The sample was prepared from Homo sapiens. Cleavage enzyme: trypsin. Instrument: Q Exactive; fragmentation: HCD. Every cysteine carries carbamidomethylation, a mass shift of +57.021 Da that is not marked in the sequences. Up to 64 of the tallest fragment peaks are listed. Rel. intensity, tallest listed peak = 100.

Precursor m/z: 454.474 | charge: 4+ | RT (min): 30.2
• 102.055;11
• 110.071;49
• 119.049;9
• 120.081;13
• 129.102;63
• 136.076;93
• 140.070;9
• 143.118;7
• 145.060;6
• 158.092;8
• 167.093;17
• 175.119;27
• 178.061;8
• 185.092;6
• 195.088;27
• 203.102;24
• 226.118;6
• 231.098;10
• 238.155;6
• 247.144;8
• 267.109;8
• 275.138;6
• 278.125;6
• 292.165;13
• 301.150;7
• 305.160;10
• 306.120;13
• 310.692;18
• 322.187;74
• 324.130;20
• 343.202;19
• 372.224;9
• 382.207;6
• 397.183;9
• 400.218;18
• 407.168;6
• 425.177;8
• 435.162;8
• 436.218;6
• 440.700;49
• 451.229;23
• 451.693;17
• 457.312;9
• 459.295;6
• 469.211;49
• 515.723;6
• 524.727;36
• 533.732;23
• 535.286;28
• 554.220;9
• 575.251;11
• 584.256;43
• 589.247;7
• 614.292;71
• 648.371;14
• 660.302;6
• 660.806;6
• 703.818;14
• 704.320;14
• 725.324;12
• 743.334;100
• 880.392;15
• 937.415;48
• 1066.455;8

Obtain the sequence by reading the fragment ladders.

The 4+ precursor ion, m/z 454.474, has neutral mass 1813.867 Da.

y-ion series, C-terminus onward, starting at 19.018 (water plus a proton):
y1 175.119: +156.101 = R
y2 322.187: +147.068 = F
y3 451.229: +129.042 = E
y4 614.292: +163.063 = Y
y5 743.334: +129.042 = E
y6 880.392: +137.058 = H
y7 937.415: +57.023 = G
y8 1066.455: +129.040 = E
From the last y ion up to MH+: 748.42 = residues left unassigned

b series, N-terminal end first, starting from the mass of a proton (1.007):
b2 292.165: +291.158 = a gap, perhaps K + Y
b 535.286: +243.121 = a gap, perhaps D + K, or R + S
b 648.371: +113.085 = L/I

b 648.371 plus y 1066.455 differs from the neutral mass plus two protons by 101.06 = T

Result: <291.158><243.121>LTEGHEYEFR, incomplete where a mass is shown. Leu and Ile weigh the same, so both are written L.

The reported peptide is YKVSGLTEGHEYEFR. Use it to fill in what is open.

YK weighs 291.158, for the gap of 291.158.
VSG weighs 243.122, for the gap of 243.121.
The peptide's calculated mass is 1813.864 Da.

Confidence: 0.99
Annotated peaks:
102.055	immonium E
110.071	immonium H
120.081	immonium F
136.076	immonium Y
145.060	int SG
158.092	y1-NH3
167.093	int GH-CO
175.119	y1
195.088	int GH
203.102	int TE-CO
226.118	y3(2+)
231.098	int TE
267.109	int HE
275.138	b2-NH3
292.165	b2
305.160	y2-NH3
306.120	int EGH-H2O
322.187	y2
324.130	int EGH
372.224	int KVSG
425.177	int TEGH
440.700	y6(2+)
451.229	y3
469.211	y7(2+)
524.727	y8-H2O(2+)
533.732	y8(2+)
535.286	b5
575.251	y9-H2O(2+)
584.256	y9(2+)
614.292	y4
648.371	b6
660.302	y11-H2O(2+)
660.806	y11-H2O(2+) isotope
703.818	y12-H2O(2+)
704.320	y12-H2O(2+) isotope
725.324	y5-H2O
743.334	y5
880.392	y6
937.415	y7
1066.455	y8